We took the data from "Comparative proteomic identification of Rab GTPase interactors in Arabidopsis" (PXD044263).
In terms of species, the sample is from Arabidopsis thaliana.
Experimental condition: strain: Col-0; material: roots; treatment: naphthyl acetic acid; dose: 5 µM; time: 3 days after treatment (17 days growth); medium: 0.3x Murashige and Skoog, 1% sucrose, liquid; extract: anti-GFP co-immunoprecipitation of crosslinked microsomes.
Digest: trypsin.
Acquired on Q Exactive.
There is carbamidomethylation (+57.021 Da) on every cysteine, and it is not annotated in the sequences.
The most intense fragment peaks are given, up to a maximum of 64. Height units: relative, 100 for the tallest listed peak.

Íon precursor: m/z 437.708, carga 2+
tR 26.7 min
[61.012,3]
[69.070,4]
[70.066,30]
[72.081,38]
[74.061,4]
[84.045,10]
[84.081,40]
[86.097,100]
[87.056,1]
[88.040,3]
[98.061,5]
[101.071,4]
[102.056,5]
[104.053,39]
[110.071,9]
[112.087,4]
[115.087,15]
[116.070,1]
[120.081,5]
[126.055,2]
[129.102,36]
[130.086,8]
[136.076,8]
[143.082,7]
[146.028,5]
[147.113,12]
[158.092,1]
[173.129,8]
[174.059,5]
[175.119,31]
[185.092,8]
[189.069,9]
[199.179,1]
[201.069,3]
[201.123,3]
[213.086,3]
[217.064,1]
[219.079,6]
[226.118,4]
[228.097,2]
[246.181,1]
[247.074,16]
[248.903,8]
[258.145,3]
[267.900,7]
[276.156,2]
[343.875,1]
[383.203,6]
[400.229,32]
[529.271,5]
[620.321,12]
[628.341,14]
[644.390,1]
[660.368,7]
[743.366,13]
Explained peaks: y1 175.119, y3 400.229, y4 529.271, y5 628.341, y6 743.366, b2 247.074, y1-NH3 158.092, y3-NH3 383.203, a2 219.079, immonium P 70.066, immonium V 72.081, immonium E-H2O 84.045, immonium D 88.040, immonium Q 101.071, immonium E 102.056, immonium M 104.053, immonium R-NH3 112.087
Call: MDVEPQR
Match confidence: 99%
PTMs: none; Backbone bonds with an ion: 5 of 6; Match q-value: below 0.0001; Observed mass: 873.401 Da